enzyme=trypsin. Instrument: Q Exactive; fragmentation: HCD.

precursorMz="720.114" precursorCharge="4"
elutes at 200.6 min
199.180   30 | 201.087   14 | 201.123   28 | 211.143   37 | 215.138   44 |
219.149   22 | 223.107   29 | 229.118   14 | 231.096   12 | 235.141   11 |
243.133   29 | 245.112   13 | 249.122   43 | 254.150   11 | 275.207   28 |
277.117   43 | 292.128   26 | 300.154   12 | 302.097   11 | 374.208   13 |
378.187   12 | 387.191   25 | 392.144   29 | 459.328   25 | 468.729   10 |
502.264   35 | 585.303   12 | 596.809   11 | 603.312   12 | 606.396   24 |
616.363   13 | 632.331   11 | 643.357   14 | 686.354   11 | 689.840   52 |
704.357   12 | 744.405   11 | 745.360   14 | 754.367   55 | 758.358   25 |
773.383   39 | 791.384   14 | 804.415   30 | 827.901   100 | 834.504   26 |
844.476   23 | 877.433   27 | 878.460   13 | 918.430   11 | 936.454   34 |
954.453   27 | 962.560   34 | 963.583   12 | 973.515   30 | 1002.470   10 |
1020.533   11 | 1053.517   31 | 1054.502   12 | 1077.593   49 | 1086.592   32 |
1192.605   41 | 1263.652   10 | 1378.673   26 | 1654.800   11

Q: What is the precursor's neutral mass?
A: Using (m/z − 1.00728) × 4, the mass is 2876.427 Da.

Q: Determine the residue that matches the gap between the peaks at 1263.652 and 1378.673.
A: Delta = 115.021; match: aspartate (D) (residue mass 115.027).

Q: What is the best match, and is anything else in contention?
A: AVPIYQTTSYVFEDADDGADLFALKK, firm

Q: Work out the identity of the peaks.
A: 275.207 y2; 459.328 y4; 606.396 y5; 834.504 y7; 962.560 y9; 1077.593 y10; 1192.605 y11; 596.809 y11(2+); 1263.652 y12; 632.331 y12(2+); 1378.673 y13; 689.840 y13(2+); 754.367 y14(2+); 1654.800 y15; 827.901 y15(2+); 877.433 y16(2+); 1002.470 y18(2+); 745.360 y14-H2O(2+); 300.154 int ADL; 302.097 int DAD; 374.208 int PIY; 392.144 int FED; 502.264 int PIYQ; 603.312 int PIYQT; 704.357 int PIYQTT

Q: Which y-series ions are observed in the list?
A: y2, y4, y5, y7, y9, y10, y11, y12, y13, y14, y15, y16 and y18.

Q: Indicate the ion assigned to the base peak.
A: The ion y15(2+) gives the peak at m/z 827.901; it corresponds to the last 15 residues (FEDADDGADLFALKK), charge 2+.

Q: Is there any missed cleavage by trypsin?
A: The chain stayed uncut after K25, which makes 1.

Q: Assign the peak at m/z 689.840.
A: The peak at m/z 689.840 comes from y13(2+), that is, the last 13 residues (DADDGADLFALKK), charge 2+.